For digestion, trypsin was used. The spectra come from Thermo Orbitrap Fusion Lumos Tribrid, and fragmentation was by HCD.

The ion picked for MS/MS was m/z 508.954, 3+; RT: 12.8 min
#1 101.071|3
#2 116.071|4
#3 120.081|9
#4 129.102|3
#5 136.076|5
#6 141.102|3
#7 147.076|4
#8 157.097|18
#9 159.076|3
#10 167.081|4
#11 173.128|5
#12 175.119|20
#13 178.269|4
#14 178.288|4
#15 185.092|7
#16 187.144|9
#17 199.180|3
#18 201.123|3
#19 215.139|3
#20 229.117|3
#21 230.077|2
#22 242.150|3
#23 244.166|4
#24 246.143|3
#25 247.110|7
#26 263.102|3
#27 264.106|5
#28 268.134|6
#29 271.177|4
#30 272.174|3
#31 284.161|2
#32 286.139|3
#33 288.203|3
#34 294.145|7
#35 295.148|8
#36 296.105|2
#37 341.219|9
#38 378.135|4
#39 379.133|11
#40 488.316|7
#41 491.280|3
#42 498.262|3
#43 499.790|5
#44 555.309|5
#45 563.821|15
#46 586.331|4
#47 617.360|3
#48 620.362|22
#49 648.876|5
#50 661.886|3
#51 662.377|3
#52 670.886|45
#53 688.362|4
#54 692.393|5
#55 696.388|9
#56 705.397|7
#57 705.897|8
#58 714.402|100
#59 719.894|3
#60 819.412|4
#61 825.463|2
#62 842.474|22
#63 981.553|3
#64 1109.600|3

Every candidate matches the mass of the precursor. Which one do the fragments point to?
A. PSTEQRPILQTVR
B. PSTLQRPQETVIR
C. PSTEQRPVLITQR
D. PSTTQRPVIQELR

B

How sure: 99%
Fragment ions: 175.119 y1, 288.203 y2, 488.316 y4, 617.360 y5, 842.474 y7, 499.790 y8++, 563.821 y9++, 620.362 y10++, 670.886 y11++, 714.402 y12++, 185.092 b2, 286.139 b3, 271.177 y2-NH3, 981.553 y8-NH3, 491.280 y8-NH3++, 1109.600 y9-NH3, 555.309 y9-NH3++, 661.886 y11-H2O++, 662.377 y11-NH3++, 705.397 y12-H2O++, 705.897 y12-NH3++, 167.081 b2-H2O, 157.097 a2, 173.128 int TV-CO, 187.144 int TL-CO, 201.123 int TV, 215.139 int TL, 242.150 int LQ, 101.071 imm(Q)